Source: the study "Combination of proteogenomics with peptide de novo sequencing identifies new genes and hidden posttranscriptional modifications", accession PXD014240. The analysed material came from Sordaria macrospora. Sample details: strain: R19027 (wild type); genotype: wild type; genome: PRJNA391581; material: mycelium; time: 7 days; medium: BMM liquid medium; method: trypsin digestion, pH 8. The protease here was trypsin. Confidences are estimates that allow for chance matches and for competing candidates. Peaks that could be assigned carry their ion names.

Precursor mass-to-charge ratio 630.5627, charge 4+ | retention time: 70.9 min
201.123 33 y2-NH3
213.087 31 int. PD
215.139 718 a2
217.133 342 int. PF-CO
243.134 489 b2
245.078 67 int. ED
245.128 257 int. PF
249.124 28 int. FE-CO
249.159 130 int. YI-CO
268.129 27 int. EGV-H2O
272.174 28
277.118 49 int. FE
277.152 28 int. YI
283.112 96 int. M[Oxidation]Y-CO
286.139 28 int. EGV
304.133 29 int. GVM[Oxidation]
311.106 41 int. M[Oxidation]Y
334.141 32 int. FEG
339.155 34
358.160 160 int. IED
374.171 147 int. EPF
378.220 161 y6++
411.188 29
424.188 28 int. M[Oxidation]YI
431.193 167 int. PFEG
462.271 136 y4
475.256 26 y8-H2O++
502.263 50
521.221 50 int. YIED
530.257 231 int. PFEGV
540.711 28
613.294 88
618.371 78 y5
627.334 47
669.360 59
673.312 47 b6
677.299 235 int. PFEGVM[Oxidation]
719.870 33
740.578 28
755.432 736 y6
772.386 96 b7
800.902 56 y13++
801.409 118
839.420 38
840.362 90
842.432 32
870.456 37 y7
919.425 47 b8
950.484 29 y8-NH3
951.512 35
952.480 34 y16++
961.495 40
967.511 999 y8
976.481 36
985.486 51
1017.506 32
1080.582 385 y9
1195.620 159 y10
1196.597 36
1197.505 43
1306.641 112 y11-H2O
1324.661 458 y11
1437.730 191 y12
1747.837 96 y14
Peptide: IEPFEGVM[Oxidation]YIEDLPDHRPFAK [0.99]
Elemental formula: C116H171N27O34S
Backbone bonds with an ion: 14 of 20
Protein: Uncharacterized protein (SMACR_00311, A0A8S9A492)
Residues: 27-47
Measured neutral mass: 2518.222 Da